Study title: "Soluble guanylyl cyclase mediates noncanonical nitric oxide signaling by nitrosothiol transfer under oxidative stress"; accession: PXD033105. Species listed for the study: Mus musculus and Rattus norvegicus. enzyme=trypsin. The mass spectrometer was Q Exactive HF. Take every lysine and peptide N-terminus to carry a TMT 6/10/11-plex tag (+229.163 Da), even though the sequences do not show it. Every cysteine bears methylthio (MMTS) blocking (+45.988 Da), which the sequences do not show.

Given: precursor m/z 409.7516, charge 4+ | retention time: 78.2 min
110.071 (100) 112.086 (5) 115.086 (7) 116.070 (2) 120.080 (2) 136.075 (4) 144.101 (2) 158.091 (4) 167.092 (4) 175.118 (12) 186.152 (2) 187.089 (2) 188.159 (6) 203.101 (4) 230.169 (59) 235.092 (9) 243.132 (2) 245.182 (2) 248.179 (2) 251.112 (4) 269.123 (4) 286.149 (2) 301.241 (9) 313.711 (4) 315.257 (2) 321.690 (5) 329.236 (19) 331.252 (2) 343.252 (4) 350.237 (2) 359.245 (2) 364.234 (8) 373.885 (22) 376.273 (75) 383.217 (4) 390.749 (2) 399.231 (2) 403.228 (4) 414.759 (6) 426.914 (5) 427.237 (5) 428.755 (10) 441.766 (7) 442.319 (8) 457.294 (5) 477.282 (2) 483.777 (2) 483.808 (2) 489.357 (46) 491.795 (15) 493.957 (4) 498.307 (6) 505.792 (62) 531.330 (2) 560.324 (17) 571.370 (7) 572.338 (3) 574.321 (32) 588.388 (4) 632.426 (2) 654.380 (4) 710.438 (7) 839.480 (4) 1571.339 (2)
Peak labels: 110.07: immonium H, 112.09: immonium R-NH3, 230.17: whole tag, 243.13: int LE, 245.18: y(2)^2, 286.15: int ER, 301.24: a(1), 313.71: y(3)^2, 329.24: b(1), 359.25: y(1)-NH3, 364.23: b(4)^2, 376.27: y(1), 383.22: b(8)^3, 390.75: y(5)^2, 399.23: int LER, 428.76: b(5)^2, 442.32: b(2), 477.28: b(6)^2, 489.36: y(2), 505.79: b(7)^2, 574.32: b(8)^2, 654.38: y(9)^2, 710.44: b(4)-NH3, 839.48: b(5)-NH3
Leading candidate: VLEREPGHLK [99%]
Modified residues: only the fixed ones
Calculated mass: 1634.9874 Da
Bonds covered: 8 of 9
Neutral mass: 1634.977 Da